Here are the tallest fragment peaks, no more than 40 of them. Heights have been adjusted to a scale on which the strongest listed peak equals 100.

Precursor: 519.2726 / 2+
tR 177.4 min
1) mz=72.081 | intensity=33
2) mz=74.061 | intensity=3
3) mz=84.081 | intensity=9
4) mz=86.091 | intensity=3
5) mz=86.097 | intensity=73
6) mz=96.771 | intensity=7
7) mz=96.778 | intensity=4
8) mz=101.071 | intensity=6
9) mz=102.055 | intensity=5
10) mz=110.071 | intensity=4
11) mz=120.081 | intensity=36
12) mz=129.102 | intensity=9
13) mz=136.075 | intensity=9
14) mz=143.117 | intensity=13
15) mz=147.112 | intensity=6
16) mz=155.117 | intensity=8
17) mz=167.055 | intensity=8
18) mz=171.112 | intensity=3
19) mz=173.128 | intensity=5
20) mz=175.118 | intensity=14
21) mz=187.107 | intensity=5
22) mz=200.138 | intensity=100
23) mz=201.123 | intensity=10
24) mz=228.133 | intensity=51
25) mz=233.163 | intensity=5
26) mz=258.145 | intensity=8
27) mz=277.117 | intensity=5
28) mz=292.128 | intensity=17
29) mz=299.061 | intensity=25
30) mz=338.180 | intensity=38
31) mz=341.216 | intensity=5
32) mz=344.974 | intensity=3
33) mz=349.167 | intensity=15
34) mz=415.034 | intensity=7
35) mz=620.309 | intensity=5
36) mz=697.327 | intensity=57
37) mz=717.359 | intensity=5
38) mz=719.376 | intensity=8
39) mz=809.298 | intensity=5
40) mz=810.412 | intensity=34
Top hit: (+57.02)-GILPFDYR
Confidence in the match: toss-up, 40%
Neutral mass: 1036.531 Da
Peak annotations:
1) mz=72.081 | intensity=33 | ann=?
2) mz=74.061 | intensity=3 | ann=?
3) mz=84.081 | intensity=9 | ann=?
4) mz=86.091 | intensity=3 | ann=?
5) mz=86.097 | intensity=73 | ann=immonium L/I
6) mz=96.771 | intensity=7 | ann=?
7) mz=96.778 | intensity=4 | ann=?
8) mz=101.071 | intensity=6 | ann=?
9) mz=102.055 | intensity=5 | ann=?
10) mz=110.071 | intensity=4 | ann=?
11) mz=120.081 | intensity=36 | ann=immonium F
12) mz=129.102 | intensity=9 | ann=?
13) mz=136.075 | intensity=9 | ann=immonium Y
14) mz=143.117 | intensity=13 | ann=?
15) mz=147.112 | intensity=6 | ann=?
16) mz=155.117 | intensity=8 | ann=?
17) mz=167.055 | intensity=8 | ann=?
18) mz=171.112 | intensity=3 | ann=?
19) mz=173.128 | intensity=5 | ann=?
20) mz=175.118 | intensity=14 | ann=y1
21) mz=187.107 | intensity=5 | ann=?
22) mz=200.138 | intensity=100 | ann=a2
23) mz=201.123 | intensity=10 | ann=?
24) mz=228.133 | intensity=51 | ann=b2
25) mz=233.163 | intensity=5 | ann=?
26) mz=258.145 | intensity=8 | ann=?
27) mz=277.117 | intensity=5 | ann=?
28) mz=292.128 | intensity=17 | ann=y4-NH3²⁺
29) mz=299.061 | intensity=25 | ann=?
30) mz=338.180 | intensity=38 | ann=y2
31) mz=341.216 | intensity=5 | ann=b3
32) mz=344.974 | intensity=3 | ann=?
33) mz=349.167 | intensity=15 | ann=y5²⁺
34) mz=415.034 | intensity=7 | ann=?
35) mz=620.309 | intensity=5 | ann=?
36) mz=697.327 | intensity=57 | ann=y5
37) mz=717.359 | intensity=5 | ann=?
38) mz=719.376 | intensity=8 | ann=?
39) mz=809.298 | intensity=5 | ann=?
40) mz=810.412 | intensity=34 | ann=y6

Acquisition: Sample conditions: organism: Synechococcus; treatment: cyanophage infection. The peptides result from digestion with trypsin. Acquisition details: instrument Q Exactive, fragmentation HCD.